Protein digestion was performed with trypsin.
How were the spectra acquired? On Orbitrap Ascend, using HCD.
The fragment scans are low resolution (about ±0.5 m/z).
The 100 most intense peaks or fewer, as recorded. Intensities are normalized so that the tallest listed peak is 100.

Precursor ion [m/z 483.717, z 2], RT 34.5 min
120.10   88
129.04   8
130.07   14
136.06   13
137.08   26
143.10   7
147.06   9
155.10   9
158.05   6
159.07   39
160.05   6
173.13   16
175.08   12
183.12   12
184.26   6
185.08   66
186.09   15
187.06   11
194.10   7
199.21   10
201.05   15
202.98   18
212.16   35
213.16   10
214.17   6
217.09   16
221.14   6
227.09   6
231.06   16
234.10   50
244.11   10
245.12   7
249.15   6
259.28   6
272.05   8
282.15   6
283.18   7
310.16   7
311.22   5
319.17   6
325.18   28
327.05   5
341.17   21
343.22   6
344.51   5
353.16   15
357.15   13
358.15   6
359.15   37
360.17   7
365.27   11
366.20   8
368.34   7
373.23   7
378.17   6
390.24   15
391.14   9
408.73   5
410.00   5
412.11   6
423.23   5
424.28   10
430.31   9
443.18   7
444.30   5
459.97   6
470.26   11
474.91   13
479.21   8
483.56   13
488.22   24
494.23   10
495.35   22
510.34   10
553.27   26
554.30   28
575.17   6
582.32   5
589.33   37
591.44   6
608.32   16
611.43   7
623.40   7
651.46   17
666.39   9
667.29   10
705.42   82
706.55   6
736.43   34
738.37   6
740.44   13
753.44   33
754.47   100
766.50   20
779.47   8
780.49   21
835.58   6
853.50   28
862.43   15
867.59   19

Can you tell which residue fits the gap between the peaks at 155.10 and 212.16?
Gap of 57.06 observed, consistent with residue mass 57.02 for glycine (G).

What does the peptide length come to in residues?
The peptide has 8 residues.

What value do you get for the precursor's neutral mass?
965.419 Da, obtained as 2 × (m/z − 1.00728).

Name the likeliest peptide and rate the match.
DDFTEFGK(+8)
Match confidence: 0.99

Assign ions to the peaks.
imm(F) at 120.10, y5 at 589.33, y3 at 359.15, y2 at 212.16, y6 at 736.43, y1-H2O at 137.08, y4 at 488.22, a2 at 202.98, b5 at 608.32, b2 at 231.06, precursor-H2O++ at 474.91, y4-H2O at 470.26, y1 at 155.10, b4 at 479.21, y2-H2O at 194.10, b3 at 378.17

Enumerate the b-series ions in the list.
b2, b3, b4 and b5.